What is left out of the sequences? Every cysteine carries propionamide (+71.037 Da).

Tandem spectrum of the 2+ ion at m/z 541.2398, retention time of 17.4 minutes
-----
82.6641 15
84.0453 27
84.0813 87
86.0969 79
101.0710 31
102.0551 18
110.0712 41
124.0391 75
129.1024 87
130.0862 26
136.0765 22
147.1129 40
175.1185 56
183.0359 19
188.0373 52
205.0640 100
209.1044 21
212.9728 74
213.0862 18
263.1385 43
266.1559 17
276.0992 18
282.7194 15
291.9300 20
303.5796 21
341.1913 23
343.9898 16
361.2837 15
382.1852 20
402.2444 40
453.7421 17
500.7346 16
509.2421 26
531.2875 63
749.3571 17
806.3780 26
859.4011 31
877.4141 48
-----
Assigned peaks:
y1 +R: 175.1185
y4 +GGI: 402.2444
y5 +E: 531.2875
y6 +W(+31.99): 749.3571
y7 +G: 806.3780
y8 +A: 877.4141
b2 +GM(+15.99): 205.0640
b3 +A: 276.0992
y8-H2O: 859.4011
prec-CH4SO^2: 509.2421
immonium E-H2O: 84.0453
immonium L/I: 86.0969
immonium E: 102.0551
Assignment: GM(+15.99)AGW(+31.99)EGGIR
Conf.: 0.90
Runners-up: none
Error: -0.7 ppm; Intensity explained: 40%; Cleavages seen: 6 of 9; Residues the ladder does not order: G1-M2, G7-I9

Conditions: The biological material was derived from Bos taurus. The sample: strain: German Holstein; material: kidney cortex and medulla; medium: total mixed ration, 15% crude protein. Digestion was done with trypsin. Spectra were acquired on Q Exactive HF.